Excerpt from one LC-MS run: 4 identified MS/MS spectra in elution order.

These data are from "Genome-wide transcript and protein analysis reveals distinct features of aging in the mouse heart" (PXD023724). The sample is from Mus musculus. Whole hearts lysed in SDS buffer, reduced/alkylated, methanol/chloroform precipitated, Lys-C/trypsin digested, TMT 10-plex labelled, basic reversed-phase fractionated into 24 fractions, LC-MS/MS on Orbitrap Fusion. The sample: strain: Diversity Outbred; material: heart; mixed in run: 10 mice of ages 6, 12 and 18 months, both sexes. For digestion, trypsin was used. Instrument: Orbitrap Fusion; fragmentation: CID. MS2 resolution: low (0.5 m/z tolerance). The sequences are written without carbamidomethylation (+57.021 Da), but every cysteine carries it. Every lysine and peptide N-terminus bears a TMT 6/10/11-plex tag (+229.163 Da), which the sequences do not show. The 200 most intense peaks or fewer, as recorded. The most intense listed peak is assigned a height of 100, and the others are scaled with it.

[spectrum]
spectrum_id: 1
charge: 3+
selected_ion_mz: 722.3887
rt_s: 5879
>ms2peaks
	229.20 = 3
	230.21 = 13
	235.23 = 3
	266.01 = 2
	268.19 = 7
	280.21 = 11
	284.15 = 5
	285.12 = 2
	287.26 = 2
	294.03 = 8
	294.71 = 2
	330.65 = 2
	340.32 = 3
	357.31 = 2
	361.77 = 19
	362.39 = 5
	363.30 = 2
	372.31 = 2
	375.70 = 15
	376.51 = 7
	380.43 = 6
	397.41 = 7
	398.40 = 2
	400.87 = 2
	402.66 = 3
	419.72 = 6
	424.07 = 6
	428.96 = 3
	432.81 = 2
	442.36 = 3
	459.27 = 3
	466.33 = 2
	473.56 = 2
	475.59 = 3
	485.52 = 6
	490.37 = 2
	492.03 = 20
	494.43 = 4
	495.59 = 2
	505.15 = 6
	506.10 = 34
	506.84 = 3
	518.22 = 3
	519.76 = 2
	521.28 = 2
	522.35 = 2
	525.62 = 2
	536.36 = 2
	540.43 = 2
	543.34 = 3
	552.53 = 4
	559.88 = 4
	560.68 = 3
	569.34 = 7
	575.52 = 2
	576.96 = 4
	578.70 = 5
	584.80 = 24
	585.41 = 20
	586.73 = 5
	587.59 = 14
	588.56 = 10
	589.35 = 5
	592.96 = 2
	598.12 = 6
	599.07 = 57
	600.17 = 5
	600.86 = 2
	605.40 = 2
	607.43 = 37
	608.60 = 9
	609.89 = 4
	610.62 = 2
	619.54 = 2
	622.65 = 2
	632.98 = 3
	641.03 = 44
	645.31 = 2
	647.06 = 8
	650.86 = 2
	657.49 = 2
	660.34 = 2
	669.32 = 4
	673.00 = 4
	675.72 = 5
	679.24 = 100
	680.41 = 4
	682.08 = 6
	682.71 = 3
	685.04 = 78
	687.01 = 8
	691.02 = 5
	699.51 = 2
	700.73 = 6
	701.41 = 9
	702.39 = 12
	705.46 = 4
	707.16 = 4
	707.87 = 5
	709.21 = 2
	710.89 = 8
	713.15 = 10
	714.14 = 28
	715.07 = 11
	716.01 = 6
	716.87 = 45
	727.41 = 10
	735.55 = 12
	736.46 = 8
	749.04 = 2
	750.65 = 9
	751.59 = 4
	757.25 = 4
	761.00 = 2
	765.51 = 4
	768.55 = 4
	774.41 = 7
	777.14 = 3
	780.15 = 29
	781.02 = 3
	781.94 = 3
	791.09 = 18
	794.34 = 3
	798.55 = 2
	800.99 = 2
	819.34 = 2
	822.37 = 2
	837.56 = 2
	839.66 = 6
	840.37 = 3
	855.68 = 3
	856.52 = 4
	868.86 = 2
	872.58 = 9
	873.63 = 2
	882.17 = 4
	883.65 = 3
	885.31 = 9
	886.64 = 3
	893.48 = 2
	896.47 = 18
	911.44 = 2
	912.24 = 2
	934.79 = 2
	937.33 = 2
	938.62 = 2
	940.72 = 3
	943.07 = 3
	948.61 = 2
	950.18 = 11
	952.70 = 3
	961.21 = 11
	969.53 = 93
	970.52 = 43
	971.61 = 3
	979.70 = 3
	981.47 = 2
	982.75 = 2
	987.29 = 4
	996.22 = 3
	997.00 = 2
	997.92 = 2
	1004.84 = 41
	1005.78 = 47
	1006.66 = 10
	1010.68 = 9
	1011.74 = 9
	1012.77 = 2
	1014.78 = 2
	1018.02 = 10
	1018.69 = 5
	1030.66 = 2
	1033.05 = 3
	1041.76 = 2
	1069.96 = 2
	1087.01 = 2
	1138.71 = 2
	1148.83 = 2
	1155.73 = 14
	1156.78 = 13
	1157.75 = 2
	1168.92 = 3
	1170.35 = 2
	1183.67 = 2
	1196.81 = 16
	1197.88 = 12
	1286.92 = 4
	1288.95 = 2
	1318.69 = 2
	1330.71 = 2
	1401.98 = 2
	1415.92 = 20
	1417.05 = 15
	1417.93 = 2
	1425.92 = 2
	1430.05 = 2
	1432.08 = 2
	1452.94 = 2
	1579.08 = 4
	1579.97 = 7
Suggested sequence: KYPYWPHQPIENL, carrying a sodium ion in place of a proton (+21.982 Da) at an undetermined site - strong
Neutral mass: 2164.144 Da
Ion assignments: 969.53 is y8, 599.07 is b5^2, 716.87 is p-H2O^3, 641.03 is b11^3, 970.52 is y8 isotope, 607.43 is y5, 506.10 is b4^2, 780.15 is b8^2, 1415.92 is y11, 1196.81 is b5, 1417.05 is y11 isotope, 587.59 is b1, 1155.73 is y9, 735.55 is y6, 1197.88 is b5 isotope, 1018.02 is b12^2, 750.65 is b2, 1010.68 is b4, 885.31 is b10^2, 608.60 is y5 isotope, 872.58 is y7, 751.59 is b2 isotope, 229.20 is y2-NH3, 873.63 is y7 isotope, 1318.69 is y10

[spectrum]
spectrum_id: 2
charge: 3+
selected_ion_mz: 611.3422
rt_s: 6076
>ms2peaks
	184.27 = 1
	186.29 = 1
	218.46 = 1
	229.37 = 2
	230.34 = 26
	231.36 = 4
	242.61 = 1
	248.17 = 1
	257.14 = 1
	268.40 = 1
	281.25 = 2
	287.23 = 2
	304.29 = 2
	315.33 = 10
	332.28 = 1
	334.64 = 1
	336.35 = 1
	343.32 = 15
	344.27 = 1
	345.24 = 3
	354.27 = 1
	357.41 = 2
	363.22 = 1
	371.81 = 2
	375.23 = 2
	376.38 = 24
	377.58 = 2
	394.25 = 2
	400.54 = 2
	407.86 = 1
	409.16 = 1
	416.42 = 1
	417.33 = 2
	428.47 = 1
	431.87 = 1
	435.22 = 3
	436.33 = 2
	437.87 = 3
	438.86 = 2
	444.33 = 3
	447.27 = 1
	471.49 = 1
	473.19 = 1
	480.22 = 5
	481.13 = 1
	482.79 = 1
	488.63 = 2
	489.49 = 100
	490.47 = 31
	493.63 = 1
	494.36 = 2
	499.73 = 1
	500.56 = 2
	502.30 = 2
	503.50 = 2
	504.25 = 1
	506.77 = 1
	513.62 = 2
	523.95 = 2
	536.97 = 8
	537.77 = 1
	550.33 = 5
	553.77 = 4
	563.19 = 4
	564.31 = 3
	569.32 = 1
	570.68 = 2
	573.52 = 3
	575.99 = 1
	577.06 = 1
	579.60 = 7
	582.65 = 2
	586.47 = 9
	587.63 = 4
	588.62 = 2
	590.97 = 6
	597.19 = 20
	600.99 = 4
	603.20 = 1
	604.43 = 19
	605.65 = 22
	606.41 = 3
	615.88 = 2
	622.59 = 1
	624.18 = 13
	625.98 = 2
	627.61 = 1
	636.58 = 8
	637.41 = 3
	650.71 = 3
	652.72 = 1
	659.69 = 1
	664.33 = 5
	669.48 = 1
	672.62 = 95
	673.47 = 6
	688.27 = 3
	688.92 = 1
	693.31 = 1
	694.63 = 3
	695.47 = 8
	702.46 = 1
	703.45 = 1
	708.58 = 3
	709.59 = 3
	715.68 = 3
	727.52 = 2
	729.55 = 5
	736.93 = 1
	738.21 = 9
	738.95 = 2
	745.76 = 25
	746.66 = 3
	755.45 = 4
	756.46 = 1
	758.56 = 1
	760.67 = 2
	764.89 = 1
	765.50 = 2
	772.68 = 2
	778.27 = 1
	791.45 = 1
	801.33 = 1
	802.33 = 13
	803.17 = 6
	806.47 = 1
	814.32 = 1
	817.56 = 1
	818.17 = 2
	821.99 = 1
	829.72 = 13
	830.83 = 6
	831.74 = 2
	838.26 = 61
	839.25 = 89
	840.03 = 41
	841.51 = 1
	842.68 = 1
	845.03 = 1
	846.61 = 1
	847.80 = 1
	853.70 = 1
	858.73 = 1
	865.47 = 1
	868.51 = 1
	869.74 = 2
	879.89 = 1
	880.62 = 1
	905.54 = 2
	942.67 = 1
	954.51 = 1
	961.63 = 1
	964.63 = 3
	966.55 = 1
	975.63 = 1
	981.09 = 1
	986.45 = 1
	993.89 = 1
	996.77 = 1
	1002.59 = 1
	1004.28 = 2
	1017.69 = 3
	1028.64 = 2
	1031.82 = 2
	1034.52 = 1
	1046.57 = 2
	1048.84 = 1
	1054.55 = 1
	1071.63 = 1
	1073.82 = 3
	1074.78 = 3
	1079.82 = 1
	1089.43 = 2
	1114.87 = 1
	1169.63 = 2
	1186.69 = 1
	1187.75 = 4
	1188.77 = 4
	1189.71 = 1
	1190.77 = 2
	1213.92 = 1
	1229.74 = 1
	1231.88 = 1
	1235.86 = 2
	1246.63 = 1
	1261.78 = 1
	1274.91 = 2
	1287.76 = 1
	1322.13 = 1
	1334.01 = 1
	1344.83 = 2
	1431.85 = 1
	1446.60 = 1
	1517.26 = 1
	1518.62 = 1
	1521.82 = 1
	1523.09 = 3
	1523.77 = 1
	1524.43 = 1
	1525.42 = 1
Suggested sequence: LTYTQQLEDLK, carrying a sodium ion in place of a proton (+21.982 Da) at an undetermined site - strong
Neutral mass: 1831.005 Da
Ion assignments: 489.49 is y2, 672.62 is b9^2, 490.47 is y2 isotope, 745.76 is y10^2, 376.38 is y1, 605.65 is p-H2O^3, 604.43 is y3, 343.32 is b1, 315.33 is a1, 586.47 is y3-H2O, 587.63 is y3-H2O isotope, 755.45 is y4, 708.58 is b4, 964.63 is b6, 444.33 is b2, 377.58 is y1 isotope, 756.46 is y4 isotope

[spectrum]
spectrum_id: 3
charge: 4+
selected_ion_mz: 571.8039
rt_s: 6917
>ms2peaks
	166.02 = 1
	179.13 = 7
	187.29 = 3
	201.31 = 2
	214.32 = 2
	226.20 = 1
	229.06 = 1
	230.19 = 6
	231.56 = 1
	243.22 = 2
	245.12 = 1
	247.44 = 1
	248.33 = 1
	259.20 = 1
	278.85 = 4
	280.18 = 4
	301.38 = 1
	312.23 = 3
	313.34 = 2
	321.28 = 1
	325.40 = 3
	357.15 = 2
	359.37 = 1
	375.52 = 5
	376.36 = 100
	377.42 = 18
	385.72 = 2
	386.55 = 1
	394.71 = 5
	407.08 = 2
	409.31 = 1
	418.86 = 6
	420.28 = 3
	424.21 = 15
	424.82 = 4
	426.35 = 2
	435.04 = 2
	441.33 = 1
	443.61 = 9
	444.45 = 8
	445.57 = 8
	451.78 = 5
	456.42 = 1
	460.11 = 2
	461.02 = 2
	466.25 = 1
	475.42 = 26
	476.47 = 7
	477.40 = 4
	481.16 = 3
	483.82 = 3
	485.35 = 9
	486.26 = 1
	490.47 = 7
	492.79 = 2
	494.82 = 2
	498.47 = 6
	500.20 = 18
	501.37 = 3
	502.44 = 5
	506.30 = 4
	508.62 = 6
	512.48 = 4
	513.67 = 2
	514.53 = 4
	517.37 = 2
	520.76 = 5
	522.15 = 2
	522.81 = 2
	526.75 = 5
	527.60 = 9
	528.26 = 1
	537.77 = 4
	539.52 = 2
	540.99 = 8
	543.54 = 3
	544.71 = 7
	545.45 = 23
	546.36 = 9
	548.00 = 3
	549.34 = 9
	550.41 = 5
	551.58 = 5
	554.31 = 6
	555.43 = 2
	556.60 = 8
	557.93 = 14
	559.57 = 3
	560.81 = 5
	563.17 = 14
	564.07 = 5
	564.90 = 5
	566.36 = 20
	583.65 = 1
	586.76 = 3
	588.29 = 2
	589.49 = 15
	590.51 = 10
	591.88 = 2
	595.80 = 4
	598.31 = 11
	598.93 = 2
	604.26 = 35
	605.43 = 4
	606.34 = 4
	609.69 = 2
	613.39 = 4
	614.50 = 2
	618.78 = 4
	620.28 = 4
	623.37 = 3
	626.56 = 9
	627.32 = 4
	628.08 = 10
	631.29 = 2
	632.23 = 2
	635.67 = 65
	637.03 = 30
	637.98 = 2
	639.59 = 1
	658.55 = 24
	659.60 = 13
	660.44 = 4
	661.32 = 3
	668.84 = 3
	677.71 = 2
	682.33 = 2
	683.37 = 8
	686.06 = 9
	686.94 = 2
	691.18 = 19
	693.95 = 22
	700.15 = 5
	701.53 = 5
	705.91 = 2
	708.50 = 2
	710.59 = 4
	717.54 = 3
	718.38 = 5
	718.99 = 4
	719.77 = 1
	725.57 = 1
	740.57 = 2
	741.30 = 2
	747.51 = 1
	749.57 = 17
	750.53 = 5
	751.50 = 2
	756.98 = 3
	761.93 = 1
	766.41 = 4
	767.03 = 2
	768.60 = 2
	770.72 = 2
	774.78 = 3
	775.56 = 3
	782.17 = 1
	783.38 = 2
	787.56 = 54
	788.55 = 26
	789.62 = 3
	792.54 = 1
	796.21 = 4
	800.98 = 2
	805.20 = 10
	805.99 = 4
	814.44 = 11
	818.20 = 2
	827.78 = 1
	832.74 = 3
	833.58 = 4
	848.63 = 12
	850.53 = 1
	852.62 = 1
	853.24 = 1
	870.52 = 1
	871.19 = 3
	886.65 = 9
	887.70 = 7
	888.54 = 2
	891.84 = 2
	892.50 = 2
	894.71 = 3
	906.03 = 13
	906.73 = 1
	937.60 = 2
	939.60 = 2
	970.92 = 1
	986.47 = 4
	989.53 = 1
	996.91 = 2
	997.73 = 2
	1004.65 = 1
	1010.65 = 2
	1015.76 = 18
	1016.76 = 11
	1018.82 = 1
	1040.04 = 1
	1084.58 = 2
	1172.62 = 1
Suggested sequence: TITLEVEPSDTIENVK plus a calcium ion in place of two protons (+37.947 Da), site not determined - strong
Neutral mass: 2283.186 Da
Ion assignments: 376.36 is y1, 635.67 is y9^2, 787.56 is b5, 788.55 is b5 isotope, 475.42 is y2, 658.55 is b4, 545.45 is b3, 1015.76 is b7, 377.42 is y1 isotope, 749.57 is y11^2, 589.49 is y3, 659.60 is b4 isotope, 848.63 is b13^2, 1016.76 is b7 isotope, 805.20 is y12-H2O^2, 626.56 is y9-H2O^2, 886.65 is b6, 546.36 is b3 isotope, 476.47 is y2 isotope

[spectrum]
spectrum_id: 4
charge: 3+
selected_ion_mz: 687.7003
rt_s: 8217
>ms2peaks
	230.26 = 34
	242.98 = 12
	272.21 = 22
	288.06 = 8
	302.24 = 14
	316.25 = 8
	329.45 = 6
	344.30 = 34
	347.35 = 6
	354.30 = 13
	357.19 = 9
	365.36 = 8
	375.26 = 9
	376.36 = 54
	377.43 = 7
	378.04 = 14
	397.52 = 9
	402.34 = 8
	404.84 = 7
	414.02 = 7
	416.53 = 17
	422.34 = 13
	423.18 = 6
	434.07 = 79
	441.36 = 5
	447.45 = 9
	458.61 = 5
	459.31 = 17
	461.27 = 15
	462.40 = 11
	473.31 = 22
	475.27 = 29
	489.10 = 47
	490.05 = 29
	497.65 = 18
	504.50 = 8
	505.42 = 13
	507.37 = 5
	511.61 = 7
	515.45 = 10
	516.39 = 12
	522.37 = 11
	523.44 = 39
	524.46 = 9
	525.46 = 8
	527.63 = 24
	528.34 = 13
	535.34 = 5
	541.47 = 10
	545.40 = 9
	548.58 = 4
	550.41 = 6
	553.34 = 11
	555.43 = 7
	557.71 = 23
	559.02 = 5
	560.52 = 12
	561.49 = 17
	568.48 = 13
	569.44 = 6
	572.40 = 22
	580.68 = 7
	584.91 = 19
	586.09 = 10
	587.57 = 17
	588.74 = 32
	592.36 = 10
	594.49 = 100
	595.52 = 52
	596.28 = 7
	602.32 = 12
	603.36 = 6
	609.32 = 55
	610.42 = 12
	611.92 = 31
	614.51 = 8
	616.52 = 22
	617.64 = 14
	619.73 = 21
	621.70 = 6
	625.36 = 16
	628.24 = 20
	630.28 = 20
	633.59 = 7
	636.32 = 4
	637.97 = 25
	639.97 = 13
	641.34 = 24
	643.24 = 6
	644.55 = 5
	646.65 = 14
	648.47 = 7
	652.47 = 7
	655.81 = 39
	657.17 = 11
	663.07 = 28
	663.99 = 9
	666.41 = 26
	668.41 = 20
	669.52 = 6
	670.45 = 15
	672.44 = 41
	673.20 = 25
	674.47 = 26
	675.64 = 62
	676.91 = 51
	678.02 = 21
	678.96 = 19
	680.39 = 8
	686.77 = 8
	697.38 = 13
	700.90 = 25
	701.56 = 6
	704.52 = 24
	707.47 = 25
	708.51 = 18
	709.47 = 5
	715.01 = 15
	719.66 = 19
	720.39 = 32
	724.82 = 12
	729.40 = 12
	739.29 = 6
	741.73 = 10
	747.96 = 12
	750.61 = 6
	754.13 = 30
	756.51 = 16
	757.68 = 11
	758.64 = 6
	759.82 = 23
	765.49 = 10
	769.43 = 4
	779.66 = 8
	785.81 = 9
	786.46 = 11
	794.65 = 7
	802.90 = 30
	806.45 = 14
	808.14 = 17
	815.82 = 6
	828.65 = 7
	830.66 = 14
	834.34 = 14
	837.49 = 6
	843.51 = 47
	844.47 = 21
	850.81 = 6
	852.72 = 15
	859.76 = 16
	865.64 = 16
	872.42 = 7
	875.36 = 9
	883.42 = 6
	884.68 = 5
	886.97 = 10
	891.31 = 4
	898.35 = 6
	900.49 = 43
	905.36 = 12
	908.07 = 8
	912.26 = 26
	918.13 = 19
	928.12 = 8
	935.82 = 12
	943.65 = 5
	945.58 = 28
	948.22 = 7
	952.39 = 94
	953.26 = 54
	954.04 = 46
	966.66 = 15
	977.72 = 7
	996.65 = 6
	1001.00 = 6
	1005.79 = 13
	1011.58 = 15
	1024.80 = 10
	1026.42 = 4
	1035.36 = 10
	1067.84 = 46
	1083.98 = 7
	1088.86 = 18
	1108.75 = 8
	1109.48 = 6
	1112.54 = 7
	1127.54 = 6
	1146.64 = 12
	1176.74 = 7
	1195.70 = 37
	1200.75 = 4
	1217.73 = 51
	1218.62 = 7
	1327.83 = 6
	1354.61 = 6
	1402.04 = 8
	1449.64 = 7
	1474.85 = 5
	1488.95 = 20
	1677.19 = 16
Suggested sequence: NNGAGYFLEHLAFK and a sodium ion in place of a proton (+21.982 Da), position not fixed by the fragments - strong
Neutral mass: 2060.079 Da
Ion assignments: 594.49 is y3, 609.32 is b9^2, 376.36 is y1, 595.52 is y3 isotope, 1217.73 is b9, 843.51 is b13^2, 523.44 is y2, 344.30 is b1, 707.47 is y4, 859.76 is y13^2, 625.36 is b5-H2O, 806.45 is b6, 505.42 is y2-H2O, 515.45 is b3, 524.46 is y2 isotope, 1108.75 is y7, 316.25 is a1, 377.43 is y1 isotope, 1218.62 is b9 isotope, 441.36 is b2-NH3